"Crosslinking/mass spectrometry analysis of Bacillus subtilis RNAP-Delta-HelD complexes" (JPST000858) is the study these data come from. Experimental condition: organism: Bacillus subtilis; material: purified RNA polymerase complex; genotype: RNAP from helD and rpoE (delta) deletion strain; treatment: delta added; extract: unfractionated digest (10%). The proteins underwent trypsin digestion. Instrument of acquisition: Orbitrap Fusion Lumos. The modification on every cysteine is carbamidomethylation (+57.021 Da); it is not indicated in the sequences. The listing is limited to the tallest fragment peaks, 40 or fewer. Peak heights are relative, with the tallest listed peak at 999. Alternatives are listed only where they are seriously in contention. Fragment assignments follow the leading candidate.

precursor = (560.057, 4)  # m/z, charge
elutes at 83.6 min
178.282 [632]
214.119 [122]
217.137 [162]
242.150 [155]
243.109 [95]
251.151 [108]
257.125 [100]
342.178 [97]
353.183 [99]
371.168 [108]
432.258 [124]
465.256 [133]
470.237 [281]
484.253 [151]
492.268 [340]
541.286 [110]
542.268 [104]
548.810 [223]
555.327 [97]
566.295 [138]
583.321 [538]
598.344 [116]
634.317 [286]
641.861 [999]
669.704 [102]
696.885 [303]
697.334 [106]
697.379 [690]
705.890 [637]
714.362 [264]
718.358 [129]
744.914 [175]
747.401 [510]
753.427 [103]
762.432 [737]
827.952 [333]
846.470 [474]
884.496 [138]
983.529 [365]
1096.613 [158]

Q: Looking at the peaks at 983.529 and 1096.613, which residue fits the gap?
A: Gap of 113.084 observed, consistent with residue mass 113.084 for leucine or isoleucine (L/I).

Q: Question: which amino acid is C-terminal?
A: Lysine, written K.

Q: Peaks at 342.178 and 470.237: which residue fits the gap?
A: The residue mass of glutamine (Q) is 128.059, which matches the gap of 128.059.

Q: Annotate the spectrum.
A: y3 +REK (432.258); y5 +SD (634.317); y6 +L (747.401); y7 +V (846.470); y8 +H (983.529); y8++ (492.268); y9 +L (1096.613); y9++ (548.810); y10++ +V (598.344); y11++ +S (641.861); y12++ +Q (705.890); y13++ +L (762.432); y14++ +M (827.952); y15++ +L (884.496); b2 +VN (214.119); b3 +Q (342.178); b4 +Q (470.237); b5 +L (583.321); b6 +M (714.362); y12-H2O++ (696.885); y12-NH3++ (697.379); y13-H2O++ (753.427); b5-NH3 (566.295); b6-NH3 (697.334); a5 (555.327); int QL (242.150); int NQ (243.109); int LH (251.151); int QQ (257.125); int NQQ (371.168); int NQQL (484.253)

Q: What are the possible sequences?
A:
- VNQQLMLQSVLHVLSDREK (0.99)

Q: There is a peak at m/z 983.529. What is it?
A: The signal at m/z 983.529 is annotated y8: the last 8 residues (HVLSDREK), charge 1+.

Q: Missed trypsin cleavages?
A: Count: 1. Location: after R17.

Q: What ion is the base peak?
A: At m/z 641.861: y11++, corresponding to the last 11 residues (SVLHVLSDREK), charge 2+.